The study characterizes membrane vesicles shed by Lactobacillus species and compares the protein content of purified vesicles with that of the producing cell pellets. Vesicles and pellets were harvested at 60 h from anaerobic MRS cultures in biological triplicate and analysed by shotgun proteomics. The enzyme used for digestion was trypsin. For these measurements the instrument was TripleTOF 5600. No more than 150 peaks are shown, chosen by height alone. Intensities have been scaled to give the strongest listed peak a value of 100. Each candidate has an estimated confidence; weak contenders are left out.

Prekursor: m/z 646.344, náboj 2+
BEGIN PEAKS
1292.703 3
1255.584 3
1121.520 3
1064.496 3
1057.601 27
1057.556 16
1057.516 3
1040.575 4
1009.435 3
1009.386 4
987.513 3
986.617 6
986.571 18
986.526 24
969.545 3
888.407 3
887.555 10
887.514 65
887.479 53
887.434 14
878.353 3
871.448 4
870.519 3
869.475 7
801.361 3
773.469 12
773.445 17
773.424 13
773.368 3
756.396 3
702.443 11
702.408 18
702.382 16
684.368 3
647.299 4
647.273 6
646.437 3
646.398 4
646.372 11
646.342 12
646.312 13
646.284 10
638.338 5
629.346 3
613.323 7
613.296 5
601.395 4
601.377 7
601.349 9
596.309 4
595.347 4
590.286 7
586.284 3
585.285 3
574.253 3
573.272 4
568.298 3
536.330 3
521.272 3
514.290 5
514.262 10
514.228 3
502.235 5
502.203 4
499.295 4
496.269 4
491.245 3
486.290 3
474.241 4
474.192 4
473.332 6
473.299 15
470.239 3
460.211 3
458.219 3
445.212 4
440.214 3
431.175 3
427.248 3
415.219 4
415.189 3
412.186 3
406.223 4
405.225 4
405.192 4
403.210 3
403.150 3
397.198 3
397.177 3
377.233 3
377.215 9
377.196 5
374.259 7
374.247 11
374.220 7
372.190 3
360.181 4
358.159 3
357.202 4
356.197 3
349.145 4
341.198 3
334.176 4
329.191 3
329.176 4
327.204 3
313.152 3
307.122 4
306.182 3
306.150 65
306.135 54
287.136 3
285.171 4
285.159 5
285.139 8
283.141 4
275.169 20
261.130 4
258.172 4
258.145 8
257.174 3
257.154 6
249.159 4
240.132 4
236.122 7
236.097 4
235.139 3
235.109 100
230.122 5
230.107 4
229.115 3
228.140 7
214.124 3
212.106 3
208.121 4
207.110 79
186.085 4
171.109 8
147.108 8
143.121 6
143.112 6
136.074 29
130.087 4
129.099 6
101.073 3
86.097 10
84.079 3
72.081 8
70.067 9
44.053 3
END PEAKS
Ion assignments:
235.109	b2
207.110	a2
306.150	b3
887.479	y8
136.074	immonium Y
1057.601	y10
275.169	y2
986.571	y9
702.408	y6
773.445	y7
473.299	y4
374.247	y3
377.215	a4
258.145	y2-17
72.081	immonium V
171.109	internal-AV
147.108	y1
869.475	y8-18
590.286	b6
601.377	y5
129.099	y1-18
143.121	internal-AV-28
285.159	internal-AVN
502.235	b5-17
329.176	internal-TQV
1040.575	y10-17
130.087	y1-17
186.085	internal-NA
573.272	b6-17
334.176	internal-YAV
405.225	b4
357.202	y3-17
101.073	immonium Q
969.545	y9-17
287.136	internal-NAT
356.197	internal-AVNA
756.396	y7-17
84.079	immonium K-17
327.204	internal-QVV
415.189	internal-NATQ
801.361	b8-18
Best candidate: AYAVNATQVVQK
Confidence: 0.99
Also possible: none in contention
Modifications: none
Formula: C57H94N16O18
Theoretical neutral mass: 1290.6932 Da
Intensity explained: 47%
Bonds covered: 10 of 11
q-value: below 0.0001
Protein: 33 kDa chaperonin (hslO, A5VI65)
Protein positions: 19-30
Organism: Limosilactobacillus reuteri
Order not fixed by the main ion series: A1-Y2